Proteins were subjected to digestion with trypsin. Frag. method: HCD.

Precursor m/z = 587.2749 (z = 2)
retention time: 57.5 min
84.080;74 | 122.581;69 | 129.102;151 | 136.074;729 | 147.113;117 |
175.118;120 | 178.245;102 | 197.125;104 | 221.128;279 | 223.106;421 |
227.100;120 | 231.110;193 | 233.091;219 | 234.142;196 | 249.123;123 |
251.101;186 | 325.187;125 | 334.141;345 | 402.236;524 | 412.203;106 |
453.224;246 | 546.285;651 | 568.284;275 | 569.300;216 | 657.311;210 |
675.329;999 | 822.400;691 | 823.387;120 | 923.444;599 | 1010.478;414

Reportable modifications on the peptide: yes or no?
No reportable modification.

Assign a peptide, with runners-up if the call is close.
- YSTFEGSPASK (prob. 99%)

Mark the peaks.
ion	m/z
y(1)	147.113
y(2)	234.142
y(4)	402.236
y(6)	546.285
y(7)	675.329
y(8)	822.400
y(9)	923.444
y(10)	1010.478
b(2)	251.101
y(1)-H2O	129.102
y(7)-H2O	657.311
y(9)-H2O 2+	453.224
b(2)-H2O	233.091
b(3)-H2O	334.141
a(2)	223.106
int. TF-CO	221.128
int. TF	249.123
imm(K-NH3)	84.080
imm(Y)	136.074

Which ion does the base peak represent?
The signal at m/z 675.329 corresponds to y(7), namely the last 7 residues (EGSPASK), charge 1+.

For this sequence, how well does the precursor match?
The calculated m/z comes out at 587.2748, for an error of +0.2 ppm.

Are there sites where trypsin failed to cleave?
No, none.